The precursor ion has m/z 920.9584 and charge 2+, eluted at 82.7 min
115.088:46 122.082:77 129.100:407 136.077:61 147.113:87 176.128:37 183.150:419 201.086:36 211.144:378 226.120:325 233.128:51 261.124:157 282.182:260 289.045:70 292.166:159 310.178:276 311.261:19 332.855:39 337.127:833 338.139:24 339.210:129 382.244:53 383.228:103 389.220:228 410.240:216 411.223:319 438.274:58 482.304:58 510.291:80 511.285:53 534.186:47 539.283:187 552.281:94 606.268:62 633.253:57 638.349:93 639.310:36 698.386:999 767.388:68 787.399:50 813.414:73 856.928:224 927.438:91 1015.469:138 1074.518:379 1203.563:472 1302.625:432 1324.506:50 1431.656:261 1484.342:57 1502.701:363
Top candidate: GAPLAEVEFNDPYKYK
P(correct): 0.99
Chemical formula: C86H125N19O26
Monoisotopic mass: 1839.9043 Da
Mass error: -1.1 ppm
Share of listed intensity explained: 74%
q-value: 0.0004
Protein: Chromosome undetermined scaffold_130, whole genome shotgun sequence (GSPATT00025115001, A0BVS2)
Position in protein: 56-71
Protein's organism: Paramecium tetraurelia
Observed mass: 1839.902 Da
Residues the ladder does not order: G1-A2, F9-N10, P12-Y13
Marked peaks: 136.08 imm Y, 147.11 y1, 183.15 int(PL-CO), 201.09 int(AE), 211.14 int(PL), 226.12 b3, 233.13 int(PY-CO), 261.12 int(PY), 282.18 int(APL), 292.17 y2-H2O, 310.18 y2, 382.24 a5, 389.22 int(PYK), 410.24 b5, 411.22 int(PLAE), 438.27 y3, 510.29 int(PLAEV), 511.29 a6, 539.28 b6, 552.28 int(PYKY), 638.35 b7, 698.39 y5, 767.39 b8, 813.41 y6, 856.93 y14(2+), 1074.52 y8, 1203.56 y9, 1302.63 y10, 1431.66 y11, 1502.70 y12

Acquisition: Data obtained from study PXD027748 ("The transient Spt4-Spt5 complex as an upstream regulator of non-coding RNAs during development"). The material is from Paramecium tetraurelia. The study examines the role of the Spt4-Spt5 elongation complex in germline non-coding transcription during meiosis in Paramecium tetraurelia. Cells expressing 3xFLAG-tagged Spt4mB or Spt5m, and control cells, were harvested at the start of the sexual cycle, and anti-FLAG pull-downs were analysed by mass spectrometry to identify interacting proteins. Conditions of this sample: material: whole-cell extract; time: beginning of sexual cycle (meiosis); medium: WGP medium, then starved; extract: anti-FLAG immunoprecipitate. Digestion of the proteins employed trypsin. Mass spectrometer used: Q Exactive.